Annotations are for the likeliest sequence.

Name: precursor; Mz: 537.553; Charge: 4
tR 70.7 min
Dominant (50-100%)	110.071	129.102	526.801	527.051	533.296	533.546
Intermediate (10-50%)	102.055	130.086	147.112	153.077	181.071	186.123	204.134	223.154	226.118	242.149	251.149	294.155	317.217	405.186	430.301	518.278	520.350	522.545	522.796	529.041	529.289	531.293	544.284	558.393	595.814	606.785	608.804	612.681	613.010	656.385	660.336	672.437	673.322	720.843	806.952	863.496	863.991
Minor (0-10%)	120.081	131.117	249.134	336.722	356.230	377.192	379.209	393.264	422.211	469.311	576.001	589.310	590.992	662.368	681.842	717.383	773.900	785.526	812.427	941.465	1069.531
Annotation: y1 at 147.112; y2 at 204.134; y3 at 317.217; y4 at 430.301; y5 at 558.393; y6 at 672.437; y6++ at 336.722; y7 at 785.526; y7++ at 393.264; y14++ at 806.952; y15++ at 863.496; y15+++ at 576.001; y17+++ at 656.385; b1 at 181.071; b2 at 294.155; b3 at 422.211; b11++ at 681.842; y1-H2O at 129.102; y1-NH3 at 130.086; y2-H2O at 186.123; b3-NH3 at 405.186; b5-NH3 at 589.310; b9-NH3++ at 544.284; b10-NH3++ at 608.804; b11-NH3++ at 673.322; a1 at 153.077; parent-NH3++++ at 533.296; int(LQ) at 242.149; int(LNK) at 356.230; int(LNKL) at 469.311; imm(E) at 102.055; imm(H) at 110.071; parent-NH3++++ isotope at 533.546; y15++ isotope at 863.991
Putative peptide: (+43.01)-HLQLAIRNDEELNKLLGK [99%]
Calculated mass: 2146.1859 Da
Share of listed intensity explained: 60%
Neutral mass: 2146.183 Da

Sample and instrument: The sample material stems from Homo sapiens. Sample details: extract: whole proteome; method: triplex SILAC (light/medium/heavy), basic reversed-phase fractionation, Q Exactive; silac mix: light lenalidomide 1 uM, medium lenalidomide 10 uM, heavy DMSO; fraction: 16. Digestion enzyme: trypsin. MS/MS fragmentation: HCD.